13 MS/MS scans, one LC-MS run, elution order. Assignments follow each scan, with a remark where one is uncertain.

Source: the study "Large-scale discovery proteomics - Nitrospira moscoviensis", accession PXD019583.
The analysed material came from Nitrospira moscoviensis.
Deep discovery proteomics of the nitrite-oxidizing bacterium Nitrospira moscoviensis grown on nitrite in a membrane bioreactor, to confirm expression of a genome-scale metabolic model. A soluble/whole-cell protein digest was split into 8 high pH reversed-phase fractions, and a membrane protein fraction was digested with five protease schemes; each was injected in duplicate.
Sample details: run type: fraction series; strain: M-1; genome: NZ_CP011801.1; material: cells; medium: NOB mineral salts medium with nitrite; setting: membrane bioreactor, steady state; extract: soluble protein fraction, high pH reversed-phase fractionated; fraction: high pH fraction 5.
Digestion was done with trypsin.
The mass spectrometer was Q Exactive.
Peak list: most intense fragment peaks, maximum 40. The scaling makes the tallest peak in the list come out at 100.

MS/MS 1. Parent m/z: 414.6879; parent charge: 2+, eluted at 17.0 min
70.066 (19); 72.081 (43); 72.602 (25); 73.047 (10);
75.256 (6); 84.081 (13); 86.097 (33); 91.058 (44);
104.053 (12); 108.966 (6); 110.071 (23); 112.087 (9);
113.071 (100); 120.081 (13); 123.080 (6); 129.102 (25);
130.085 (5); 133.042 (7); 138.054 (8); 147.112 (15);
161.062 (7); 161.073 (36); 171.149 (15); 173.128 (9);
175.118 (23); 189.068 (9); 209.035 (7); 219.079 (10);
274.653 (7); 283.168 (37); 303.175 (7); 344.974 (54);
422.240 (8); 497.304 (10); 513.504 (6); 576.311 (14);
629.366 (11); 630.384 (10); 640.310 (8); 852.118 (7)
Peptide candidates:
  GMAM[Oxidation]FQK	90%
Mass error: -6.9 ppm
Explained intensity: 22%
Bond coverage: 3 of 6
Observed mass: 827.361 Da
Order not fixed by the main ion series: G1-M2, A3-M4, F5-Q6
Peak annotations: 147.112 (y1), 422.240 (y3), 640.310 (y5), 189.068 (b2), 129.102 (y1-H2O), 130.085 (y1-NH3), 576.311 (y5-CH4SO), 161.073 (a2), 84.081 (imm. K-NH3), 104.053 (imm. M), 120.081 (imm. F)

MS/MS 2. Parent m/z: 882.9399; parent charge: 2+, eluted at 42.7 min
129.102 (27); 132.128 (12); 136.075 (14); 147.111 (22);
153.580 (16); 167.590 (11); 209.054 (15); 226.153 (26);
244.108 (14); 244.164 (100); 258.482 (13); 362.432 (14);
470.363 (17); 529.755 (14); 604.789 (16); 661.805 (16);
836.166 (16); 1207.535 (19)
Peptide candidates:
  WGYQVDHHAINTVPK	60%
Observed mass: 1763.865 Da
Peak annotations: 147.111 (y1), 244.164 (y2), 244.108 (b2), 129.102 (y1-H2O), 226.153 (y2-H2O), 136.075 (imm. Y)

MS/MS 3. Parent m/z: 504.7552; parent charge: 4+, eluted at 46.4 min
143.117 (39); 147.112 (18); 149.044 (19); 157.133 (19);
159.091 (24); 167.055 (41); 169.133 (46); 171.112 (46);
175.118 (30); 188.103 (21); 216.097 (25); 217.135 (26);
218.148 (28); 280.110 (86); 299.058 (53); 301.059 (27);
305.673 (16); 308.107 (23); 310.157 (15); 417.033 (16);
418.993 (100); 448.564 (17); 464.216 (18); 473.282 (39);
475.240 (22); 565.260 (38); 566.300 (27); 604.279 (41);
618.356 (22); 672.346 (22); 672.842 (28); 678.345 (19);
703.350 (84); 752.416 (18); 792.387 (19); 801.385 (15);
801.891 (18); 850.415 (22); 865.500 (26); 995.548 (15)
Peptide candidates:
  VALMSGNPDHELAAHGIQR	99%
Mass error: -4.5 ppm
Explained intensity: 29%
Bond coverage: 9 of 18
Observed mass: 2014.992 Da
Order not fixed by the main ion series: V1-A2, L3-M4, S5-N7, P8-D9, H10-E11, G16-Q18
Peak annotations: 175.118 (y1), 473.282 (y4), 305.673 (y5++), 752.416 (y7), 865.500 (y8), 566.300 (y10++), 672.346 (y12++), 448.564 (y12+++), 801.385 (y15++), 171.112 (b2), 792.387 (y15-H2O++), 143.117 (a2), 672.842 (y12++ isotope), 801.891 (y15++ isotope)
Probable second peptide in the scan: C[Carbamidomethyl]FVENWR, 2+, precursor 505.73. Ions: 308.107 (b2), 475.240 (y3), 604.279 (y4), 703.350 (y5), 850.415 (y6)

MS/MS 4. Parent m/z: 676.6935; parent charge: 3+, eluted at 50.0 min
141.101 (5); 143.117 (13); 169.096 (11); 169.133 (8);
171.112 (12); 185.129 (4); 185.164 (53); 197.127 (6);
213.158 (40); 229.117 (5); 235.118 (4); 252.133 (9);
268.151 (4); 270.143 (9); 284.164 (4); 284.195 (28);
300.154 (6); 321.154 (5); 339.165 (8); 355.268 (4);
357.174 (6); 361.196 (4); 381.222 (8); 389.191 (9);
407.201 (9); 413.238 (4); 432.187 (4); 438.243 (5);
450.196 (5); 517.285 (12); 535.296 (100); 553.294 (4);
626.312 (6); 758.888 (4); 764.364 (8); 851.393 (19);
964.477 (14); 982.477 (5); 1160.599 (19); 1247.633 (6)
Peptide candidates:
  VIAVEPATSPVLSGGDPGPHK	99%
Mass error: -5.0 ppm
Explained intensity: 87%
Bond coverage: 11 of 20
Observed mass: 2027.059 Da
Order not fixed by the main ion series: V1-I2, V4-E5, P6-T8, P10-V11, G14-D16, P19-K21
Peak annotations: 381.222 (y3), 438.243 (y4), 535.296 (y5), 268.151 (y5++), 764.364 (y8), 851.393 (y9), 964.477 (y10), 1160.599 (y12), 1247.633 (y13), 758.888 (y16++), 213.158 (b2), 284.195 (b3), 185.164 (a2), 141.101 (PA-CO internal), 143.117 (AV-CO internal), 169.096 (PA internal), 169.133 (PV-CO internal), 171.112 (AV internal), 185.129 (IA internal), 197.127 (PV internal), 229.117 (VE internal), 235.118 (PH internal), 252.133 (PGP internal), 270.143 (PAT internal), 300.154 (AVE internal), 357.174 (PATS internal), 389.191 (PGPH internal), 413.238 (IAVE internal), 553.294 (PATSPV internal)

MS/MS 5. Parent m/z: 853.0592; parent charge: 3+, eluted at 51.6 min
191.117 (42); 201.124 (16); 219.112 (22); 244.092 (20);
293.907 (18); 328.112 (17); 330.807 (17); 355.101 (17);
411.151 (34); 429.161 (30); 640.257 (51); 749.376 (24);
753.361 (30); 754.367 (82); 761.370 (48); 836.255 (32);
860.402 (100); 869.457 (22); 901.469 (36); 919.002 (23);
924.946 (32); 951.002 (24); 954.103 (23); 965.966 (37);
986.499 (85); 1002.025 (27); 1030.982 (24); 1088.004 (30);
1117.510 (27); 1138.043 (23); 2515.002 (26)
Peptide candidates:
  AFTNEM[Oxidation]KPDAYRPDTTAAAWER	60%
Observed mass: 2556.156 Da
Peak annotations: 1117.510 (y10), 754.367 (y13++), 860.402 (y15++), 219.112 (b2), 191.117 (a2)

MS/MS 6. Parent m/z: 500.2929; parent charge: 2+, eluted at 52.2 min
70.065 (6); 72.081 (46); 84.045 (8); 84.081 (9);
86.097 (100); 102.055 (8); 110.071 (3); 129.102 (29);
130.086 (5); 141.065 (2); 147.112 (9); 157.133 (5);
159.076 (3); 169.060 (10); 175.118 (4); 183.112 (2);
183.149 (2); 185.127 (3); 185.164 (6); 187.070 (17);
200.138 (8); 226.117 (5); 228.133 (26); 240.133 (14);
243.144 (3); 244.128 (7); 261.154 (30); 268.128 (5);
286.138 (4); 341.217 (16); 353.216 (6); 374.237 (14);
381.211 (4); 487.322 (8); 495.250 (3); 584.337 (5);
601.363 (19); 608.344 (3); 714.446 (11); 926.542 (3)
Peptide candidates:
  EGVINLLNK	99%
Mass error: -4.8 ppm
Explained intensity: 86%
Bond coverage: 7 of 8
Observed mass: 998.571 Da
Order not fixed by the main ion series: E1-G2
Peak annotations: 147.112 (y1), 261.154 (y2), 374.237 (y3), 487.322 (y4), 601.363 (y5), 714.446 (y6), 187.070 (b2), 286.138 (b3), 129.102 (y1-H2O), 130.086 (y1-NH3), 243.144 (y2-H2O), 244.128 (y2-NH3), 584.337 (y5-NH3), 169.060 (b2-H2O), 268.128 (b3-H2O), 381.211 (b4-H2O), 495.250 (b5-H2O), 102.055 (a1), 159.076 (a2), 200.138 (IN-CO internal), 228.133 (IN internal), 341.217 (INL internal), 72.081 (imm. V), 84.045 (imm. E-H2O), 84.081 (imm. K-NH3), 86.097 (imm. L/I)

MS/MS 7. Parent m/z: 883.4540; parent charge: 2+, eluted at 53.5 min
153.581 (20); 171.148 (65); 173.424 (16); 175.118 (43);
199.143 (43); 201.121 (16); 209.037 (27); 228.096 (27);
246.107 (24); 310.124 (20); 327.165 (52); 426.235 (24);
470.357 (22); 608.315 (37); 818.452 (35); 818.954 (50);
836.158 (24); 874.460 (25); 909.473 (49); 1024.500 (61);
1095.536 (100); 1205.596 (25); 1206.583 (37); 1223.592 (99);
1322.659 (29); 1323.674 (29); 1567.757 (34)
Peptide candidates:
  VVSGTVQADTTVFNATR	99%
Mass error: -4.1 ppm
Explained intensity: 66%
Bond coverage: 8 of 16
Observed mass: 1764.893 Da
Order not fixed by the main ion series: S3-T5, T10-V12, F13-T16
Peak annotations: 175.118 (y1), 608.315 (y5), 909.473 (y8), 1024.500 (y9), 1095.536 (y10), 1223.592 (y11), 1322.659 (y12), 1567.757 (y15), 199.143 (b2), 426.235 (b5-H2O), 171.148 (a2), 201.121 (TV internal), 228.096 (SGT-H2O internal), 246.107 (SGT internal), 1323.674 (y12 isotope)

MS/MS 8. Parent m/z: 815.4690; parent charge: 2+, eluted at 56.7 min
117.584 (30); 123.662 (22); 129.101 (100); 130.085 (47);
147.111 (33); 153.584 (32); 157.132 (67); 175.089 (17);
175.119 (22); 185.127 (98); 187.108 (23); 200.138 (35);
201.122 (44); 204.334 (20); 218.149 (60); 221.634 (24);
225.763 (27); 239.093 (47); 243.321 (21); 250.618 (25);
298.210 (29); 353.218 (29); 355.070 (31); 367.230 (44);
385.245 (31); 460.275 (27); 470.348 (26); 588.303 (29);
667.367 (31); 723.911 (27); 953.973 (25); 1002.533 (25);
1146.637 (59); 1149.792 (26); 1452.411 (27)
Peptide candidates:
  ALISVSDKTGVVEIAK	90%
Mass error: -7.0 ppm
Explained intensity: 55%
Bond coverage: 7 of 15
Observed mass: 1628.923 Da
Order not fixed by the main ion series: A1-L2, S6-V12, E13-I14
Peak annotations: 147.111 (y1), 218.149 (y2), 460.275 (y4), 1146.637 (y11), 185.127 (b2), 298.210 (b3), 385.245 (b4), 129.101 (y1-H2O), 130.085 (y1-NH3), 200.138 (y2-H2O), 201.122 (y2-NH3), 367.230 (b4-H2O), 157.132 (a2), 187.108 (SV internal)

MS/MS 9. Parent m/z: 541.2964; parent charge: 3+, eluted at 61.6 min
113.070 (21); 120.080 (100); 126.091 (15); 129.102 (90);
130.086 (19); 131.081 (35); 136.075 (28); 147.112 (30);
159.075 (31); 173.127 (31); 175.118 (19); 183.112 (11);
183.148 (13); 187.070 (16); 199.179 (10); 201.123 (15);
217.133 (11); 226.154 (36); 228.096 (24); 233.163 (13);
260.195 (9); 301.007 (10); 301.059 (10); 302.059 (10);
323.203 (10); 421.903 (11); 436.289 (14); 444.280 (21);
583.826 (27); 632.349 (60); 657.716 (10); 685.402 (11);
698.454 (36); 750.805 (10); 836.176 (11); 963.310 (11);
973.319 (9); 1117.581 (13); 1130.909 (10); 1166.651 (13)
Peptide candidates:
  ASSLPPFYKEELLK	90%
Mass error: -5.5 ppm
Explained intensity: 58%
Bond coverage: 5 of 13
Observed mass: 1620.867 Da
Order not fixed by the main ion series: A1-S2, S3-L4, P6-L12
Peak annotations: 147.112 (y1), 260.195 (y2), 583.826 (y9++), 632.349 (y10++), 159.075 (b2), 129.102 (y1-H2O), 130.086 (y1-NH3), 228.096 (b3-H2O), 131.081 (a2), 173.127 (SL-CO internal), 183.112 (SL-H2O internal), 201.123 (SL internal), 120.080 (imm. F), 136.075 (imm. Y)

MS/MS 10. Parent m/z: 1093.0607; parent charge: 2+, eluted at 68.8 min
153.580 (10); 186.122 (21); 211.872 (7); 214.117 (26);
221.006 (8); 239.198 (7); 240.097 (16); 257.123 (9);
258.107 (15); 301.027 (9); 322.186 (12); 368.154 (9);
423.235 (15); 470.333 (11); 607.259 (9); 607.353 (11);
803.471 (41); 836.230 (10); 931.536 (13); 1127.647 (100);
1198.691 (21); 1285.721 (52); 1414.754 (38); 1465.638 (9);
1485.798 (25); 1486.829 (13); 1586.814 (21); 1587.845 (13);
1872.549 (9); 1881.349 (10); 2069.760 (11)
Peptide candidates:
  NVEQQTAESAPVQPVALTFR	99%
Mass error: -4.9 ppm
Explained intensity: 71%
Bond coverage: 11 of 19
Observed mass: 2184.107 Da
Order not fixed by the main ion series: N1-V2, E3-T6, P11-V12, P14-V15, A16-L17, F19-R20
Peak annotations: 322.186 (y2), 423.235 (y3), 607.353 (y5), 803.471 (y7), 931.536 (y8), 1127.647 (y10), 1198.691 (y11), 1285.721 (y12), 1414.754 (y13), 1485.798 (y14), 214.117 (b2), 186.122 (a2), 240.097 (EQ-H2O internal), 257.123 (QQ internal), 258.107 (EQ internal)

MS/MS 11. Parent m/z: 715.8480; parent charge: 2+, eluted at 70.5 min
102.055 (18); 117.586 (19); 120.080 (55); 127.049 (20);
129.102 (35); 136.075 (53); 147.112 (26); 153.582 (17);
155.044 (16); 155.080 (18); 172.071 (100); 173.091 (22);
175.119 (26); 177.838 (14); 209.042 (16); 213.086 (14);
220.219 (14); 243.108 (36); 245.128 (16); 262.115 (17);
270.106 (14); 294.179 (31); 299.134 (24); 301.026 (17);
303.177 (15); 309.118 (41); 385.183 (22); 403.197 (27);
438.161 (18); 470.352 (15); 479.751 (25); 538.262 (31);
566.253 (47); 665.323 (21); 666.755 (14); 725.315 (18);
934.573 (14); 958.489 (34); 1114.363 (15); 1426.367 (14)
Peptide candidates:
  GNATEPFSAYVFK	90%
Mass error: -4.4 ppm
Explained intensity: 52%
Bond coverage: 5 of 12
Observed mass: 1429.681 Da
Order not fixed by the main ion series: G1-N2, T4-E5, P6-V11
Peak annotations: 147.112 (y1), 294.179 (y2), 958.489 (y8), 479.751 (y8++), 172.071 (b2), 243.108 (b3), 129.102 (y1-H2O), 155.044 (b2-NH3), 403.197 (PFSA internal), 566.253 (PFSAY internal), 665.323 (PFSAYV internal), 102.055 (imm. E), 120.080 (imm. F), 136.075 (imm. Y)

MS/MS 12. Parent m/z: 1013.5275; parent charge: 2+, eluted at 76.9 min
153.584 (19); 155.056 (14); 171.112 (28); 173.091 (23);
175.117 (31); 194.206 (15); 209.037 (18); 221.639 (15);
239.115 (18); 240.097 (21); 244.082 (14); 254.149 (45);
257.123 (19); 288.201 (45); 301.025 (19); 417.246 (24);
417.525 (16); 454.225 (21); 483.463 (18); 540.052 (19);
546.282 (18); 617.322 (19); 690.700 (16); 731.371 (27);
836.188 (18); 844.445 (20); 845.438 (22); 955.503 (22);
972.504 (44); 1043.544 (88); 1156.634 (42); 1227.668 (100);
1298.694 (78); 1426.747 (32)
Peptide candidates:
  GLTAEQQAALAQLNAEELR	99%
Mass error: -4.3 ppm
Explained intensity: 71%
Bond coverage: 14 of 18
Observed mass: 2025.040 Da
Order not fixed by the main ion series: G1-L2, T3-Q6
Peak annotations: 175.117 (y1), 288.201 (y2), 417.246 (y3), 546.282 (y4), 617.322 (y5), 731.371 (y6), 844.445 (y7), 972.504 (y8), 1043.544 (y9), 1156.634 (y10), 1227.668 (y11), 1298.694 (y12), 1426.747 (y13), 171.112 (b2), 254.149 (b3-H2O), 454.225 (b5-H2O), 173.091 (TA internal), 257.123 (QQ internal)

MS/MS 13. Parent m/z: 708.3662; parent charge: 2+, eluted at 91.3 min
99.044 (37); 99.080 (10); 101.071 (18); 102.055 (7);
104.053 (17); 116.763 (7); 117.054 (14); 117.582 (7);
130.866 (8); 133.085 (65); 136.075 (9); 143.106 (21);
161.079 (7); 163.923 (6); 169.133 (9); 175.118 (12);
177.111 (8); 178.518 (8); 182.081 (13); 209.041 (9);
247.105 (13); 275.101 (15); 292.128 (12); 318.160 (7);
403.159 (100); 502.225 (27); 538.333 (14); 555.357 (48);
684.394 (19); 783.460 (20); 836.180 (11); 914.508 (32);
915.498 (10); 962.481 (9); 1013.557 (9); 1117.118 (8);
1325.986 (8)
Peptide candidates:
  [Gln->pyro-Glu]-QYQVMVEPGLLR	99%
Mass error: -7.1 ppm
Explained intensity: 55%
Bond coverage: 7 of 11
Observed mass: 1414.718 Da
Order not fixed by the main ion series: Q1-Y2, P8-L11
Peak annotations: 175.118 (y1), 555.357 (y5), 684.394 (y6), 783.460 (y7), 914.508 (y8), 275.101 (b2), 403.159 (b3), 502.225 (b4), 538.333 (y5-NH3), 247.105 (a2), 292.128 (YQ internal), 101.071 (imm. Q), 102.055 (imm. E), 104.053 (imm. M), 136.075 (imm. Y)